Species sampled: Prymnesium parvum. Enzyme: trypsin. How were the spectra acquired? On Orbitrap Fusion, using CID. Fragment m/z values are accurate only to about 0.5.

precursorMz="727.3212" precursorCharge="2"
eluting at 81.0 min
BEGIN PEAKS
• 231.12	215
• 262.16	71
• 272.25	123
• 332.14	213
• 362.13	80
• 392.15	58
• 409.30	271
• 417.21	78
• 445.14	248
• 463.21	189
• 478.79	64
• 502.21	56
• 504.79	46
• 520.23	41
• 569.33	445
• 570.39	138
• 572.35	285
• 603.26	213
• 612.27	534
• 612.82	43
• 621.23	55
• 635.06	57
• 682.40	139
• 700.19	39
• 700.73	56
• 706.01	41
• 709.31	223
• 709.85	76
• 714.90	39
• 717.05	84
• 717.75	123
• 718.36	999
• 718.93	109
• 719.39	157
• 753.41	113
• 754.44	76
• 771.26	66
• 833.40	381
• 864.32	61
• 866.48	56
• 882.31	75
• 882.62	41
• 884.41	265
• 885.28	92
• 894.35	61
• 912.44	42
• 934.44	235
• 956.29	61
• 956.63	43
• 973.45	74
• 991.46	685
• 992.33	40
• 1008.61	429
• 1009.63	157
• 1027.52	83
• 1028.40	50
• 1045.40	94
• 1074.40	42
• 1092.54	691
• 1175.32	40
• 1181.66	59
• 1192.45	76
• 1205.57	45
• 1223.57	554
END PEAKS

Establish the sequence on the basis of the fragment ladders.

Precursor m/z 727.3212, charge 2+, neutral mass 1452.628 Da.

The y ladder begins at 19.018 (water plus a proton) and is read from the C-terminus:
y2 262.16: +243.14 = perhaps D + K/Q, or E + N, or G + W, or R + S (order unknown)
y3 409.30: +147.14 = F
y4 572.35: +163.05 = Y
y5 719.39: +147.04 = F
y6 833.40: +114.01 = N
y7 934.44: +101.04 = T
y8 991.46: +57.02 = G
y9 1092.54: +101.08 = T
y10 1223.57: +131.03 = M
Spacing between the final y ion and MH+: 230.07 = perhaps D + D, or E + T, or M + V (order unknown)

In the b series, reading runs from the N-terminus and begins at a proton (1.007):
b2 231.12: +230.11 = perhaps D + D, or E + T, or M + V (order unknown)
b3 362.13: +131.01 = M
b4 463.21: +101.08 = T
b5 520.23: +57.02 = G
b6 621.23: +101.00 = T
b8 882.31: +261.08 = perhaps C(+57.02) + T, or F + N, or M(+15.99) + N (order unknown)
b9 1045.40: +163.09 = Y
b10 1192.45: +147.05 = F
The last b ion falls 243.17 short of MH+ minus water, which corresponds to perhaps D + K/Q, or E + N, or G + W, or R + S (order unknown)

Reading, N- to C-terminus: <gap 230.11>MTGTNFYF<gap 243.14> (unresolved stretches are given as masses).

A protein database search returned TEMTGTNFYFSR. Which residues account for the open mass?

230.11 = TE (calculated 230.090)
243.14 = SR (calculated 243.133)
Total: 1452.634 Da calculated, 1452.628 Da from the precursor.

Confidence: 99%
Annotated peaks:
  262.16 y2+ +SR
  409.30 y3+ +F
  572.35 y4+ +Y
  719.39 y5+ +F
  833.40 y6+ +N
  417.21 y6++
  934.44 y7+ +T
  991.46 y8+ +G
  1092.54 y9+ +T
  1223.57 y10+ +M
  612.27 y10++
  231.12 b2+ +TE
  362.13 b3+ +M
  463.21 b4+ +T
  520.23 b5+ +G
  621.23 b6+ +T
  882.31 b8+ +NF
  1045.40 b9+ +Y
  1192.45 b10+ +F
  392.15 y3-NH3+
  973.45 y8-H2O+
  1205.57 y10-H2O+
  445.14 b4-H2O+
  502.21 b5-H2O+
  603.26 b6-H2O+
  864.32 b8-H2O+
  1027.52 b9-H2O+
  718.36 precursor-H2O++
  992.33 y8+ iso1